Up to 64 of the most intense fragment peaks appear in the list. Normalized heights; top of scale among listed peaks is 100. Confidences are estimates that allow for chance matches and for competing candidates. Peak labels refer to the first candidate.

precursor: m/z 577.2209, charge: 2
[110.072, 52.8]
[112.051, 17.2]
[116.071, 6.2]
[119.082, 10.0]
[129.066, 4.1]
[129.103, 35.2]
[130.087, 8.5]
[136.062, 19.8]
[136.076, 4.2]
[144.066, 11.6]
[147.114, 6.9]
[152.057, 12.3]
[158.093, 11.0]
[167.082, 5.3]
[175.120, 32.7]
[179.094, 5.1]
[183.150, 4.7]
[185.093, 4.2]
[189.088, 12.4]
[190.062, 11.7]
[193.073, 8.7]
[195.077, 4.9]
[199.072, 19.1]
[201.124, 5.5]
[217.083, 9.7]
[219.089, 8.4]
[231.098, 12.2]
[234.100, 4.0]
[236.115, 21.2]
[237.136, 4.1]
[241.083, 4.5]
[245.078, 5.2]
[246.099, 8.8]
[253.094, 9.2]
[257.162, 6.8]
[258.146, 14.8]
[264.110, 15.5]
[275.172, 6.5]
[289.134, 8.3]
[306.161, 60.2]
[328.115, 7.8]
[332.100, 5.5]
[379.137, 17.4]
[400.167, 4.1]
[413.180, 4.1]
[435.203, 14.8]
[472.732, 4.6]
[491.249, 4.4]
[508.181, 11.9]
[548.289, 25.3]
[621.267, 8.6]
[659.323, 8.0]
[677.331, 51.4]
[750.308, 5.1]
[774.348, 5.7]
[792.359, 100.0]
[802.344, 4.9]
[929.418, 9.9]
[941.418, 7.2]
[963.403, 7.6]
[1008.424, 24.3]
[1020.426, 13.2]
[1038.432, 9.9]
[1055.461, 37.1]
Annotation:
  175.120 y1+ +R
  306.161 y2+ +M
  435.203 y3+ +E
  548.289 y4+ +I
  677.331 y5+ +E
  792.359 y6+ +D
  929.418 y7+ +H
  158.093 y1-NH3+
  289.134 y2-NH3+
  659.323 y5-H2O+
  774.348 y6-H2O+
  264.110 b3-H3PO4+
  379.137 b4-H3PO4+
  508.181 b5-H3PO4+
  621.267 b6-H3PO4+
  750.308 b7-H3PO4+
  217.083 internal-DE-CO
  245.078 internal-DE
  253.094 internal-HD
  110.072 H immonium
Assignment: GS(ph)HDEIEMR
How sure: near certain, 99%
Modifications: phosphorylation on S2
Calculated mass: 1152.4271 Da
Explained intensity: 51%
Bonds covered: 7 of 8
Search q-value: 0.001
Organism: Exaiptasia diaphana

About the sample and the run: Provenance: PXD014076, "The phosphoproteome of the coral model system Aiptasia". The sample analysed here came from Exaiptasia diaphana. Proteolysis was carried out with trypsin. Fragment m/z values are singly charged equivalents where a charge could be assigned, and as recorded otherwise.